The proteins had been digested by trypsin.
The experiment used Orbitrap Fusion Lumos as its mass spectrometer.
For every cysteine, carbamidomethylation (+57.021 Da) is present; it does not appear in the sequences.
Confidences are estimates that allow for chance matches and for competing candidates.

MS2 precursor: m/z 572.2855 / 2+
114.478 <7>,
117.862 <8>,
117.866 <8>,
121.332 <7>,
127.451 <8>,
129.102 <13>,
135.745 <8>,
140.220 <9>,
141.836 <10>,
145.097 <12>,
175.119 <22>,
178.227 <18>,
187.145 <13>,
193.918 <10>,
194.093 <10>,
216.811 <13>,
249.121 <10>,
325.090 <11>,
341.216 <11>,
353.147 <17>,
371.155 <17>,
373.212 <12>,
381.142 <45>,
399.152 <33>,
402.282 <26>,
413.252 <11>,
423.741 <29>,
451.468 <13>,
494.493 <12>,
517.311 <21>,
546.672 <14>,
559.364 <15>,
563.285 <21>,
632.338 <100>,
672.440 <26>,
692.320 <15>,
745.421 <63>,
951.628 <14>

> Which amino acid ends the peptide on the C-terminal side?
That is arginine (R).

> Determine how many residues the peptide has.
10 residues long.

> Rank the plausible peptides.
[-17.0265]-QDATLDDVKR 99%

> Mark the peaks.
- 632.338: y5
- 745.421: y6
- 381.142: b4-H2O
- 399.152: b4
- 423.741: y7 2+
- 402.282: y3
- 175.119: y1
- 563.285: prec-H2O 2+
- 517.311: y4
- 371.155: a4
- 373.212: y6 2+

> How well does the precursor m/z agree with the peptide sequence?
We calculate m/z 572.2857, so the error is -0.3 ppm.

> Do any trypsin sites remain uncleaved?
Yes, 1: after K9.

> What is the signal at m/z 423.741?
m/z 423.741 is assigned as y7 2+, that is, the last 7 residues (TLDDVKR), charge 2+.